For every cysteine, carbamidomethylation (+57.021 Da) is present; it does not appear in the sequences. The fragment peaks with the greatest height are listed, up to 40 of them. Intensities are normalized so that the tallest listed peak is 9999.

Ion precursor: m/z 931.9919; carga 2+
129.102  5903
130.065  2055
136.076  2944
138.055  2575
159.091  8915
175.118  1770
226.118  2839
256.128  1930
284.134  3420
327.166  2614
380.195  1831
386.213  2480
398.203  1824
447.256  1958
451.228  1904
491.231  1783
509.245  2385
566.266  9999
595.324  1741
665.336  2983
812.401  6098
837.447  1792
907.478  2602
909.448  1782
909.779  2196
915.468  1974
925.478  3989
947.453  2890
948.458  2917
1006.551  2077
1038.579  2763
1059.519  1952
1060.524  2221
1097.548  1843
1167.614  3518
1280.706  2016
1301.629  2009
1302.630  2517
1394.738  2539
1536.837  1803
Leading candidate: TPGAAANLELIFVGPQHAG
ID confidence: secure, 99%
Modifications: none; Elemental formula: C84H131N23O25; Precursor mass error: +0.3 ppm; Backbone bonds with an ion: 13 of 18; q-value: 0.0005; Protein match: Alpha-1B-glycoprotein (A1BG, P04217); Protein positions: 448-466; Taxon: Homo sapiens; Precursor neutral mass: 1861.969 Da
Peaks accounted for:
  226.118 int(PQ)
  256.128 b3
  284.134 y3
  327.166 b4
  380.195 b5-H2O
  398.203 b5
  451.228 b6-H2O
  509.245 y5
  566.266 y6
  665.336 y7
  812.401 y8
  925.478 y9
  1038.579 y10
  1167.614 y11
  1280.706 y12
  1394.738 y13

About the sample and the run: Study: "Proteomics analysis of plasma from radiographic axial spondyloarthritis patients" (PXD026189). Species: Homo sapiens. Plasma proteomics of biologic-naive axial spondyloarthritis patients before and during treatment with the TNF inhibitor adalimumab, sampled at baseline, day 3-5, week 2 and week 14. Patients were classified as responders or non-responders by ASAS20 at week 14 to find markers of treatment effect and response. Plasma depleted of six abundant proteins (Hu6 affinity cartridge), short SDS-PAGE migration, single band excised, trypsin digestion, label-free LC-MS/MS on Q Exactive HF. The sample: material: depleted plasma; treatment: adalimumab; clinical group: axial spondyloarthritis, non-responder. Proteolysis was carried out with trypsin. Data were collected on Q Exactive HF.